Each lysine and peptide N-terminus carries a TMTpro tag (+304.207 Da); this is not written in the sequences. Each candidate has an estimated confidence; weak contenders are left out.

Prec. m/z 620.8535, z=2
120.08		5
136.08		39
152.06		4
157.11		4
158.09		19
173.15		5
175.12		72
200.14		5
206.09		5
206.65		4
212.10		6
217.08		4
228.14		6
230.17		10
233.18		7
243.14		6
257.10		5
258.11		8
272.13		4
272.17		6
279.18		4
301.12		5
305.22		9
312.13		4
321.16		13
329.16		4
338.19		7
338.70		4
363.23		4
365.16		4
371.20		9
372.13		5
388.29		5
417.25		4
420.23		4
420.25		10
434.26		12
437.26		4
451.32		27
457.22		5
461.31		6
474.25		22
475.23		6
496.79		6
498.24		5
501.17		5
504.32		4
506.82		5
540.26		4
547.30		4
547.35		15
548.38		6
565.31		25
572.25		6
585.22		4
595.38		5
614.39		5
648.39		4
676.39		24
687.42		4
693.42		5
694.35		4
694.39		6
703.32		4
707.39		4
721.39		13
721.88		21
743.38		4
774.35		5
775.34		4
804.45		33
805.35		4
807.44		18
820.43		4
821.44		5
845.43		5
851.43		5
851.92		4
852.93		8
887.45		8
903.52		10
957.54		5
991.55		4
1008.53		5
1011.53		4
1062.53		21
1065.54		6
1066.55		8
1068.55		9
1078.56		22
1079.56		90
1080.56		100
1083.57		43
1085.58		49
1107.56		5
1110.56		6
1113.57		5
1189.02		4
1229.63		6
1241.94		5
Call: EIEQVYR
Match probability: 99%
Mods: only the fixed ones; Monoisotopic mass: 1239.6784 Da; Error: +11.3 ppm; Bond coverage: 6 of 6; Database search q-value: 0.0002; Source protein: Periphilin-1 (Pphln1, Q8K2H1); Taxon: Mus musculus
Peak labels: imm(Y) (136.08), y1-18 (157.11), y1-17 (158.09), y1 (175.12), cleaved tag (305.22), y2-17 (321.16), y2 (338.19), internal IEQ (371.20), y3-17 (420.23), b1 (434.26), y3 (437.26), y4-18 (547.30), b2 (547.35), y4 (565.31), a3 (648.39), b3 (676.39), y5 (694.35), b4 (804.45), y6 (807.44), b5 (903.52)

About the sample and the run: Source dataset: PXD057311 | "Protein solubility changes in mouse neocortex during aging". The sample was taken from Mus musculus. Conditions of this sample: run type: fraction series; material: neocortex; fraction: basic pH fraction 42. Digestion was done with trypsin. Instrument: Orbitrap Exploris 480 (fragmentation by HCD).